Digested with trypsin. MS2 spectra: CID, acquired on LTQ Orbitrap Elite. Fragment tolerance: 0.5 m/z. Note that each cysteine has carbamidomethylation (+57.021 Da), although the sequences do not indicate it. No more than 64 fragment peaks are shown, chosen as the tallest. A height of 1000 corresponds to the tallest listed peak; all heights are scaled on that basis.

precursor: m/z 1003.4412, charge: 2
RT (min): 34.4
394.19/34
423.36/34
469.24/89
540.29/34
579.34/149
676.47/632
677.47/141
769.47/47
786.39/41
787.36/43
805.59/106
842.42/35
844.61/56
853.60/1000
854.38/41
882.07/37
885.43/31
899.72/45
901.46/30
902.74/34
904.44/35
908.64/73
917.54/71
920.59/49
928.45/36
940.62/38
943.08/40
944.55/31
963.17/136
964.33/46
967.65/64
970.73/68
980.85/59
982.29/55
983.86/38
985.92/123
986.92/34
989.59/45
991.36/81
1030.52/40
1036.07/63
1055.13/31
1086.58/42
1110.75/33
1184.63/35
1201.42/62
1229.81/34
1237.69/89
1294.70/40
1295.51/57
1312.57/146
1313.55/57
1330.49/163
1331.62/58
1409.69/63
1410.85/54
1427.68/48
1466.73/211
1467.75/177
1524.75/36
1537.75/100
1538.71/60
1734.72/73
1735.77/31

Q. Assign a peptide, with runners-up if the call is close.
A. GDQPAAGGDSDDDEPPPLPR (almost certain, 99%)

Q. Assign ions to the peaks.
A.
y6 676.47
y7 805.59
y8 920.59
y11 1237.69
y13 1409.69
y14 1466.73
y15 1537.75
y17^2 853.60
y18^2 917.54
b5 469.24
b6 540.29
b12 1086.58
b13 1201.42
b14 1330.49
b15 1427.68
b16 1524.75
b18 1734.72
b14-H2O 1312.57
b7-H2O or y5 579.34
y6 iso1 677.47
b14 iso1 1331.62
y13 iso1 1410.85
y14 iso1 1467.75
y15 iso1 1538.71
b18 iso1 1735.77

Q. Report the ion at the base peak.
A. You are looking at y17^2 at m/z 853.60, which corresponds to the last 17 residues (PAAGGDSDDDEPPPLPR), charge 2+.

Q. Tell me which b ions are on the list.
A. b5, b6, b12, b13, b14, b15, b16 and b18.

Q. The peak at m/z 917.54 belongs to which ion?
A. The signal at m/z 917.54 is annotated y18^2: the last 18 residues (QPAAGGDSDDDEPPPLPR), charge 2+.

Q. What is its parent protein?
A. Membrane-associated progesterone receptor component 1 (A0A8C0SLP5), residues 67 to 86; it is shared, with other genes numbering 2.